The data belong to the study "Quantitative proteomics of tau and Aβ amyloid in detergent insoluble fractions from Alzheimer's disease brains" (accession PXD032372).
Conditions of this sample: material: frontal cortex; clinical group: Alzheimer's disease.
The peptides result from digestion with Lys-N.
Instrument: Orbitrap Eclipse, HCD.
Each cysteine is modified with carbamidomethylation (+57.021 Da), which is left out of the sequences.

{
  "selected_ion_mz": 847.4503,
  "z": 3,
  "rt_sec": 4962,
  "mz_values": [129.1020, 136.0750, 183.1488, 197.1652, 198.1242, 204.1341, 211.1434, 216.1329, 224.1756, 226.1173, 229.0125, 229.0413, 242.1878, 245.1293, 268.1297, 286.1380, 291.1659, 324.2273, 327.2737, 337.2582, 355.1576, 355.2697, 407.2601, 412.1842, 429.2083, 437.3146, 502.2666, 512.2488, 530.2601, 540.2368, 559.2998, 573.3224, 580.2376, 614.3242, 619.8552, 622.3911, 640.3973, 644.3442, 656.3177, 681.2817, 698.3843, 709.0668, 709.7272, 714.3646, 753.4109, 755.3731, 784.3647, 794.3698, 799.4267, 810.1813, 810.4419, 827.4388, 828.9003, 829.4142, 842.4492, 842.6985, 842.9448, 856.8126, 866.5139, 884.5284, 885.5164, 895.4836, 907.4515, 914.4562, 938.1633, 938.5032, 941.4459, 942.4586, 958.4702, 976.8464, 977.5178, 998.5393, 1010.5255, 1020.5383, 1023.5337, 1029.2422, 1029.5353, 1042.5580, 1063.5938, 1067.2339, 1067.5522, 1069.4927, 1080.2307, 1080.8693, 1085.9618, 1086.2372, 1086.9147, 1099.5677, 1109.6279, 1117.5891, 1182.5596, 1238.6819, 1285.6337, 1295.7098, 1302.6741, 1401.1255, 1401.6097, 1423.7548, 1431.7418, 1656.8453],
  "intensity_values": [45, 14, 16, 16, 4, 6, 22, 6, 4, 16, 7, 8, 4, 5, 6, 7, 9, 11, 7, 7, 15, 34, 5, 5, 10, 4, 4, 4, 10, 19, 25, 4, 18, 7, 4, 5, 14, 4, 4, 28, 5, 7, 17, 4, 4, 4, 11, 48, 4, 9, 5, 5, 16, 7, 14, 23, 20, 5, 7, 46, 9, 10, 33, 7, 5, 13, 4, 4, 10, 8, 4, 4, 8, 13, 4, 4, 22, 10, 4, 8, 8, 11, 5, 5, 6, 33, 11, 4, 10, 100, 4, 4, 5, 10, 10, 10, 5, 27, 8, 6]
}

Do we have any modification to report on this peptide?
No reportable modification.

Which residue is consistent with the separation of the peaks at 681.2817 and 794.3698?
Here the gap is 113.0881, a match for leucine or isoleucine (L/I) with its residue mass of 113.0841.

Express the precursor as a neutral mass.
With 1.00728 as the proton mass, (m/z − 1.00728) × 3 = 2539.329 Da.

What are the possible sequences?
1. KIIPSTPFPQEGQPLILTCESKG: 0.99

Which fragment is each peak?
{"183.1488": "internal IP-28", "198.1242": "internal PQ-28", "204.1341": "y2", "211.1434": "internal IP", "216.1329": "internal SK", "224.1756": "b2-18", "226.1173": "internal PQ", "242.1878": "b2", "245.1293": "internal PF", "268.1297": "internal PST-18", "286.1380": "internal PST", "291.1659": "y3", "324.2273": "internal IIP", "327.2737": "a3", "337.2582": "b3-18", "355.1576": "internal PQE", "355.2697": "b3", "412.1842": "internal PQEG", "437.3146": "internal PLIL", "502.2666": "y9-17^2+", "530.2601": "internal PSTPF", "540.2368": "internal PQEGQ", "559.2998": "y10^2+", "580.2376": "y5", "614.3242": "y11-18^2+", "622.3911": "b6-18", "640.3973": "b6", "681.2817": "y6", "794.3698": "y7", "828.9003": "y15^2+", "866.5139": "b8-18", "884.5284": "b8", "907.4515": "y8", "942.4586": "y17-17^2+", "1020.5383": "y9", "1099.5677": "y10-18", "1109.6279": "b10", "1117.5891": "y10", "1238.6819": "b11", "1285.6337": "y12-17", "1295.7098": "b12", "1302.6741": "y12", "1423.7548": "b13", "1656.8453": "y15"}

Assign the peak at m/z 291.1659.
m/z 291.1659, ion y3, the last 3 residues (SKG), charge 1+.